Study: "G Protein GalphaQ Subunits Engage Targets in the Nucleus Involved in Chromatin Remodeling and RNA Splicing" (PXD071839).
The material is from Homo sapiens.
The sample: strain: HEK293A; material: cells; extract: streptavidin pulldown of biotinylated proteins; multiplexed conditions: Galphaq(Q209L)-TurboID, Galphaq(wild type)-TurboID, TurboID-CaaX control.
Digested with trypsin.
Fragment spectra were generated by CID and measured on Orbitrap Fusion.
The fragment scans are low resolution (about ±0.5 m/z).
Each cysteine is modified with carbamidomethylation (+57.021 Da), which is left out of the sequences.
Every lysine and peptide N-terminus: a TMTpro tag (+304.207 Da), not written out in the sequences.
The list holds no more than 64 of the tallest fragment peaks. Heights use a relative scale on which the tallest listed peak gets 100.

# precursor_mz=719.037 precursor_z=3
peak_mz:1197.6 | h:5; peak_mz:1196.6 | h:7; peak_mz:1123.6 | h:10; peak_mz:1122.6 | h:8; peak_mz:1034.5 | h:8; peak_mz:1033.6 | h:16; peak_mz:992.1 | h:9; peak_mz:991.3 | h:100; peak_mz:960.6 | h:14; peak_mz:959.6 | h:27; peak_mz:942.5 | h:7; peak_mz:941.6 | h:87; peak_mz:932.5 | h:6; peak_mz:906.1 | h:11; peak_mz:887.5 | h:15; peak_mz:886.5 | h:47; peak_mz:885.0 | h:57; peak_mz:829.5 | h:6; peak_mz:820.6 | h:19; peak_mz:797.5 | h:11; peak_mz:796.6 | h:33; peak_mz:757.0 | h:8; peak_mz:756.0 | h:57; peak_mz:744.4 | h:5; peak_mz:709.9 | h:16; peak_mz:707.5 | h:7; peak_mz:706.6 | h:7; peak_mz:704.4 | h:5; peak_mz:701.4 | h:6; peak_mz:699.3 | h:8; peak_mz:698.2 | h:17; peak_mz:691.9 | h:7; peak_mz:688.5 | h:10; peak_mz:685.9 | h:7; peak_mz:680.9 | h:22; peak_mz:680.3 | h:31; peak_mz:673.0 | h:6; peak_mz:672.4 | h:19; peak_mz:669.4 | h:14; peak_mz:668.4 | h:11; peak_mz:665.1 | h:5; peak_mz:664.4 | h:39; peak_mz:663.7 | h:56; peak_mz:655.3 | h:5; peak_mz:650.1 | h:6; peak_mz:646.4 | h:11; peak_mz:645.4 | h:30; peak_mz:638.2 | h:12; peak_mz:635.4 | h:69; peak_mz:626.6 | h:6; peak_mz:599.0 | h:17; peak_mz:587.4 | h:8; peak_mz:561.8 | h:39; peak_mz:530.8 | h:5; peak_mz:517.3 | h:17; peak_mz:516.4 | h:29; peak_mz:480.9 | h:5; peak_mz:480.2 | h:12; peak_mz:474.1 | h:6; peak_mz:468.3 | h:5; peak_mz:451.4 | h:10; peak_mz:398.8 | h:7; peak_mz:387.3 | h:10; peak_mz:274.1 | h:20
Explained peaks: 274.1 y2 | 387.3 y3 | 516.4 y4 | 645.4 y5 | 829.5 y7 | 886.5 y8 | 1033.6 y9 | 1196.6 y10 | 599.0 y10++ | 680.3 y11++ | 744.4 y12++ | 468.3 b1 | 668.4 b3 | 796.6 b4 | 959.6 b5 | 1122.6 b6 | 561.8 b6++ | 635.4 b7++ | 663.7 b8++ | 756.0 b10++ | 820.6 b11++ | 885.0 b12++ | 941.6 b13++ | 991.3 b14++ | 932.5 b13-H2O++ | 646.4 y5 isotope | 797.5 b4 isotope | 887.5 y8 isotope | 960.6 b5 isotope | 1034.5 y9 isotope | 1197.6 y10 isotope
Hits:
* YSLQYYM[Oxidation]GLAEELVR 99%
Modified residues: oxidation on M7; Intensity explained: 72%; Backbone bonds with an ion: 12 of 14; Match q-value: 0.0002; From protein: Pyruvate carboxylase, mitochondrial (PC, P11498); Position in protein: 718-732; Neutral mass: 2154.089 Da